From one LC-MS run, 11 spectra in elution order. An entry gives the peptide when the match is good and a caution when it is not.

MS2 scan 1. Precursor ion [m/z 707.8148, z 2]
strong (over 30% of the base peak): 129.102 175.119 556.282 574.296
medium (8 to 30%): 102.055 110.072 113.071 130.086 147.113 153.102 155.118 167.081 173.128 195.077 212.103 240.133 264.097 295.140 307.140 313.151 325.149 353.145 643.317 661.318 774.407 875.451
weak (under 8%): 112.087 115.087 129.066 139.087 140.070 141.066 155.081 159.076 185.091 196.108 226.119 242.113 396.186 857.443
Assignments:
175.119: y1+ +R
574.296: y6+
661.318: y7+ +S
774.407: y8+ +L
875.451: y9+ +T
556.282: y6-H2O+
643.317: y7-H2O+
857.443: y9-H2O+
102.055: a1+
226.119: PGA internal
242.113: SPG internal
313.151: SPGA internal
112.087: R-NH3 immonium
Hits:
1. ETS(ph)AATLSPGASSR, probability 55%
2. ET(ph)SAATLSPGASSR, probability 30%
3. something unlisted, probability 15%
Positional isomers that this scan does not fully resolve.

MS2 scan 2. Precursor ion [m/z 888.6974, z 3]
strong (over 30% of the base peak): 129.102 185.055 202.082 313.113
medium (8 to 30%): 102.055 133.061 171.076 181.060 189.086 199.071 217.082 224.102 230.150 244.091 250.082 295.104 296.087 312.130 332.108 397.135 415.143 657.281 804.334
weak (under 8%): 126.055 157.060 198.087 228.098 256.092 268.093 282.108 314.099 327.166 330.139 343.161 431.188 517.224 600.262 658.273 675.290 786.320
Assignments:
133.061: y1+ +N
217.082: b2+ +ES
332.108: b3+ +D
675.290: b6+ +TKN
804.334: b7+ +E
202.082: y2-H3PO4+
330.139: y3-H3PO4+
431.188: y4-H3PO4+
199.071: b2-H2O+
314.099: b3-H2O+
415.143: b4-H2O+
657.281: b6-H2O+
658.273: b6-NH3+
786.320: b7-H2O+
102.055: a1+
189.086: a2+
343.161: NEV internal
Hits:
1. ESDTKNEVNGTSEDIKSEGDTQS(ph)N, probability 75%
2. something unlisted, probability 25%

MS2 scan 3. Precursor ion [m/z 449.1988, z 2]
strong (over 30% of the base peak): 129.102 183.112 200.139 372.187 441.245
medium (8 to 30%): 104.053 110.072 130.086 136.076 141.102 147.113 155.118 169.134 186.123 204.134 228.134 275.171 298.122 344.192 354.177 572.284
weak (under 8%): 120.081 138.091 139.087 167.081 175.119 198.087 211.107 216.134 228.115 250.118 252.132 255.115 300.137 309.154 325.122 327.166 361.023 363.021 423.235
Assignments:
147.113: y1+ +K
204.134: y2+ +G
275.171: y3+ +A
228.134: b2+ +NL
129.102: y1-H2O+
130.086: y1-NH3+
186.123: y2-H2O+
344.192: y4-H3PO4+
441.245: y5-H3PO4+
572.284: y6-H3PO4+
211.107: b2-NH3+
200.139: a2+
104.053: M immonium
Hits:
1. NLMPS(ph)AGK, probability 99%

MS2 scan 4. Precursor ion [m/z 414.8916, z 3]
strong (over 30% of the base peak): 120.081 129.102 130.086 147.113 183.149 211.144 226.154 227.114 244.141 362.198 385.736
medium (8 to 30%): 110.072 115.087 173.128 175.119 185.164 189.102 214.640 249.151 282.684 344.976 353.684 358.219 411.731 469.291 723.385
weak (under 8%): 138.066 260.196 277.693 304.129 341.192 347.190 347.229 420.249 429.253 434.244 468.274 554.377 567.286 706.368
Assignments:
147.113: y1+ +K
260.196: y2+ +L
347.229: y3+ +S
244.141: b2+ +SR
341.192: b3+ +P
469.291: b4+ +K
129.102: y1-H2O+
130.086: y1-NH3+
227.114: b2-NH3+
282.684: b5-H2O++
120.081: F immonium
Hits:
1. SRPKLS(ph)FSLK, probability 98%

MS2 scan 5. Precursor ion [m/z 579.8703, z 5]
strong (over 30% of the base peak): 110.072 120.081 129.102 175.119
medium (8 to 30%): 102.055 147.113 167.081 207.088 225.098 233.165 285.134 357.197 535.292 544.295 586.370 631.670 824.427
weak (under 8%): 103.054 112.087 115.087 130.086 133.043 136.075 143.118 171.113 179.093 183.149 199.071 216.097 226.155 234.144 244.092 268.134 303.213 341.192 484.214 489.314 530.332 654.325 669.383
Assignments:
175.119: y1+ +R
303.213: y2+ +K
489.314: y4+ +SV
586.370: y5+ +P
244.092: b2+ +NE
535.292: y9-H3PO4++
216.097: a2+
143.118: IG-CO internal
171.113: IG internal
285.134: FH internal
341.192: RPS internal
102.055: E immonium
110.072: H immonium
112.087: R-NH3 immonium
120.081: F immonium
Hits:
1. NEFHS(ph)PIGLTRPSPDERES(ph)PSVKR, probability 50%
2. NEFHS(ph)PIGLTRPS(ph)PDERESPSVKR, probability 25%
3. NEFHSPIGLTRPS(ph)PDERES(ph)PSVKR, probability 10%
4. something unlisted, probability 15%
Positional isomers that this scan does not fully resolve.

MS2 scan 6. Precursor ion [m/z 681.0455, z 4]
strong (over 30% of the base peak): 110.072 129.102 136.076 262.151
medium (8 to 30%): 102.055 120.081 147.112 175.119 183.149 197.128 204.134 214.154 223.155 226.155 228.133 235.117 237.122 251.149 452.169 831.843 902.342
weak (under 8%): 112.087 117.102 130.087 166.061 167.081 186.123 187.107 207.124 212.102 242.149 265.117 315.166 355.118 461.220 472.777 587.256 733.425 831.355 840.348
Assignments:
175.119: y1+ +R
262.151: y2+ +S
733.425: b6+
226.155: b4-H2O++
355.118: HGC(cam) internal
452.169: PHGC(cam) internal
102.055: E immonium
110.072: H immonium
112.087: R-NH3 immonium
136.076: Y immonium
Hits:
1. KVQLTYLPHGC(cam)PKTS(ph)S(ph)EEEDSR, probability 25%
2. KVQLTYLPHGC(cam)PKT(ph)SS(ph)EEEDSR, probability 15%
3. KVQLTYLPHGC(cam)PKT(ph)S(ph)SEEEDSR, probability 10%
4. something unlisted, probability 50%
Positional isomers that this scan does not fully resolve.

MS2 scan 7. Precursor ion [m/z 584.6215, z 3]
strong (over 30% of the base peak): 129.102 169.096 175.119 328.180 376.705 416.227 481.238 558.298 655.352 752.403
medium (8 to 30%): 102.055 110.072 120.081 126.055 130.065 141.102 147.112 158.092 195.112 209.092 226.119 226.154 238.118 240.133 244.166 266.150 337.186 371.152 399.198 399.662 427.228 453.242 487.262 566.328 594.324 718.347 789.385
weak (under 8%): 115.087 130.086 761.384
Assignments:
175.119: y1+ +R
416.227: y4+ +PSG
487.262: y5+ +A
558.298: y6+ +A
655.352: y7+ +P
328.180: y7++
752.403: y8+ +P
376.705: y8++
169.096: b2+ +AP
158.092: y1-NH3+
399.198: y4-NH3+
238.118: b3-H3PO4+
718.347: b9-H3PO4+
789.385: b10-H3PO4+
141.102: a2+
195.112: PP internal
240.133: PAA internal
266.150: APP internal
337.186: PPAA internal
481.238: PPGTGA internal
Hits:
1. APS(ph)APPGTGALPPAAPSGR, probability 65%
2. APSAPPGT(ph)GALPPAAPSGR, probability 30%
Positional isomers that this scan does not fully resolve.

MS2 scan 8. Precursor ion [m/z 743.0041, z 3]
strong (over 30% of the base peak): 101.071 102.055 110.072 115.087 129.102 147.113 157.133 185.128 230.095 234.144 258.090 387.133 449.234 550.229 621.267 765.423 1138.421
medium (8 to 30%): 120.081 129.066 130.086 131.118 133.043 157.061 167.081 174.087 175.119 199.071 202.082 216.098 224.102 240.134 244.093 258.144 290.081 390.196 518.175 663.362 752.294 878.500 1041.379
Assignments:
147.113: y1+ +K
390.196: y3+ +NE
550.229: y4+ +C(cam)
621.267: y5+ +A
1041.379: y8+ +C(cam)EM
1138.421: y9+ +P
185.128: b2+ +AL
129.102: y1-H2O+
130.086: y1-NH3+
258.144: y2-H2O+
765.423: b8-H3PO4+
878.500: b9-H3PO4+
157.133: a2+
387.133: PC(cam)E internal
518.175: PC(cam)EM internal
101.071: Q immonium
102.055: E immonium
133.043: C(cam) immonium
Hits:
1. ALGS(ph)PTKQLLPC(cam)EMAC(cam)NEK, probability 90%
2. ALGSPT(ph)KQLLPC(cam)EMAC(cam)NEK, probability 10%
Positional isomers that this scan does not fully resolve.

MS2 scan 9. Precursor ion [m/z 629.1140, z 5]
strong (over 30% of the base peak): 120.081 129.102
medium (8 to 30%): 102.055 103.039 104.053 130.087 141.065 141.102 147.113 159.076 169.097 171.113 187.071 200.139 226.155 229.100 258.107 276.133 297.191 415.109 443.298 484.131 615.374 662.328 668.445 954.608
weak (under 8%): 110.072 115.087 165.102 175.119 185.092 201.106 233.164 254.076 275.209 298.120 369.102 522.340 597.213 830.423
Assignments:
147.113: y1+ +K
275.209: y2+ +K
443.298: y4+ +PA
668.445: y6+ +PK
954.608: y9+ +SAK
615.374: y11++ +FQ
200.139: b2+ +AK
662.328: b6+
830.423: b8+ +PA
129.102: y1-H2O+
130.087: y1-NH3+
258.107: GEA internal
297.191: AKP internal
522.340: PKPAK internal
102.055: E immonium
104.053: M immonium
120.081: F immonium
Hits:
1. AKSPMFPALGEAS(ph)SDDDLFQSAKPKPAKK, probability 45%
2. AKSPMFPALGEASS(ph)DDDLFQSAKPKPAKK, probability 40%
3. something unlisted, probability 15%
Positional isomers that this scan does not fully resolve.

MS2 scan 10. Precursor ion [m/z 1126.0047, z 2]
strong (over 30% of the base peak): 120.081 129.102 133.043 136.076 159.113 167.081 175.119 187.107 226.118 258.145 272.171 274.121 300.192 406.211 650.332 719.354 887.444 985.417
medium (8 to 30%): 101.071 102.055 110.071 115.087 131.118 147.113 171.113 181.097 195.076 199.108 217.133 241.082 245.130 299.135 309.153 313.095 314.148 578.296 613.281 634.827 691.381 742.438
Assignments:
147.113: y1+ +K
406.211: y3+ +MQ
650.332: y5+ +PF
985.417: y8+ +PAS(ph)
187.107: b2+ +SV
300.192: b3+ +L
129.102: y1-H2O+
258.145: y2-NH3+
719.354: y6-H3PO4+
887.444: y8-H3PO4+
159.113: a2+
101.071: Q immonium
120.081: F immonium
133.043: C(cam) immonium
Hits:
1. SVLC(cam)ST(ph)PTINIPAS(ph)PFMQK, probability 45%
2. SVLC(cam)S(ph)TPTINIPAS(ph)PFMQK, probability 30%
3. SVLC(cam)STPT(ph)INIPAS(ph)PFMQK, probability 15%
Positional isomers that this scan does not fully resolve.

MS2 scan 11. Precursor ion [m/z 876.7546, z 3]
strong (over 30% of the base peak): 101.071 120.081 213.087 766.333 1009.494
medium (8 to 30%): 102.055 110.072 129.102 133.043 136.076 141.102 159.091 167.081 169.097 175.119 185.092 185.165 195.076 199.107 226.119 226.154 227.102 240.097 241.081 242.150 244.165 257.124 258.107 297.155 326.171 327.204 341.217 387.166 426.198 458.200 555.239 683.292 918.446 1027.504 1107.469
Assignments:
244.165: y2+ +PK
1107.469: y9+
341.217: b3+ +VLQ
918.446: b8+
129.102: y1-H2O+
226.154: y2-H2O+
327.204: y3-H3PO4+
1009.494: y9-H3PO4+
185.165: a2+
297.155: PAQ internal
426.198: PAQE internal
555.239: PAQEE internal
101.071: Q immonium
102.055: E immonium
120.081: F immonium
133.043: C(cam) immonium
Hits:
1. VLQQFAAC(cam)FLETLPAQEEQT(ph)PK, probability 60%
2. something unlisted, probability 40%

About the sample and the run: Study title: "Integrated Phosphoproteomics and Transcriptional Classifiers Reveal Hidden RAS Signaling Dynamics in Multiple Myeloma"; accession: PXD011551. The sample is from Homo sapiens. Protein digestion was performed with trypsin. Acquired on Q Exactive Plus with HCD.